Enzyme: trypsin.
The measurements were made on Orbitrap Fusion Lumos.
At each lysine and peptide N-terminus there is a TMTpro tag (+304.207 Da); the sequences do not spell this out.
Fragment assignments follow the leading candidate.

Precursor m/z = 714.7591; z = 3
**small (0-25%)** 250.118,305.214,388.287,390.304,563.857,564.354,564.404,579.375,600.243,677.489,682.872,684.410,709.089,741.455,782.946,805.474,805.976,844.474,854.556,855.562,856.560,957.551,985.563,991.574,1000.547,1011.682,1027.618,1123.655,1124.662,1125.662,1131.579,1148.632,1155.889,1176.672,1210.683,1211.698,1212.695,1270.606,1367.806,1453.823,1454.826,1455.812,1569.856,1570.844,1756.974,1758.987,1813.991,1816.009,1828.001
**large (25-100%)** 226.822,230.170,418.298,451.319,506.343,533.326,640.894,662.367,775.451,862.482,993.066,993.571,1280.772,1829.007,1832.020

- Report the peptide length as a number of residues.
  11 residues long.

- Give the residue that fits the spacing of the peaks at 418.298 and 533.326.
  Subtraction gives 115.028, which matches the residue mass of aspartate (D) (115.027).

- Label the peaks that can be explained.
  y1 +K = 451.319; y2 +Q = 579.375; y3 +K = 1011.682; y3^2+ = 506.343; y4^2+ +D = 563.857; y6 +PG = 1280.772; y6^2+ = 640.894; y7 +S = 1367.806; y7^2+ = 684.410; y9^2+ +EI = 805.474; b1 +L = 418.298; b2 +D = 533.326; b3 +E = 662.367; b4 +I = 775.451; b5 +S = 862.482; b8 +PGD = 1131.579; b5-18 = 844.474; a1 = 390.304; cleaved tag = 305.214; y4^2+ isotope = 564.354; y9^2+ isotope = 805.976

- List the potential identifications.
  LDEISPGDKQK
Chance of being right: 99%